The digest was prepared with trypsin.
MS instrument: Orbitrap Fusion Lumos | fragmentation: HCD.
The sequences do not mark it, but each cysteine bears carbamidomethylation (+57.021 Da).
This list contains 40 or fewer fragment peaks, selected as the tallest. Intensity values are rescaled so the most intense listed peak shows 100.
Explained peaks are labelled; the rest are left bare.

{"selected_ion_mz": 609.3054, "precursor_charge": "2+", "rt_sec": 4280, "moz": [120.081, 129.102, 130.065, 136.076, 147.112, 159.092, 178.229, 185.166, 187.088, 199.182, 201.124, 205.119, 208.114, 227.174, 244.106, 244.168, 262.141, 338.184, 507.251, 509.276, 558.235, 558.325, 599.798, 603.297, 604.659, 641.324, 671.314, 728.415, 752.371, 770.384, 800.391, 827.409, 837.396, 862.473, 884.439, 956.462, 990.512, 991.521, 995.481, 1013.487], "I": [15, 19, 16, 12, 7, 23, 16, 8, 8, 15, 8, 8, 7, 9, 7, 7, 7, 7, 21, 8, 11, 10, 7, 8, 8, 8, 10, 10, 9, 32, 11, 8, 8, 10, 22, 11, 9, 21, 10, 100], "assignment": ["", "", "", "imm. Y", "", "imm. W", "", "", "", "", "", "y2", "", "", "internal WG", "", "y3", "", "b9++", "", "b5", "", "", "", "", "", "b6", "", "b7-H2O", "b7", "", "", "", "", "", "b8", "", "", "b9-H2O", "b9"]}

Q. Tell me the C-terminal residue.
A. The residue is serine (S).

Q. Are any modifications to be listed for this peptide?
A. No modification to report.

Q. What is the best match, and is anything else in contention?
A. EGAHYLVWGVS
Match probability: 98%

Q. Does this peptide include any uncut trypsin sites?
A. Missed cleavages: none.

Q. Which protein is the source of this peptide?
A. Complement C3 (C3, Q2UVX4, Bos taurus), residues 1596 to 1606.

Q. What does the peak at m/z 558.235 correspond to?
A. For m/z 558.235, the assignment is b5: the first 5 residues (EGAHY), charge 1+.

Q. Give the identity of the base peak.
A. m/z 1013.487 is b9: the first 9 residues (EGAHYLVWG), charge 1+.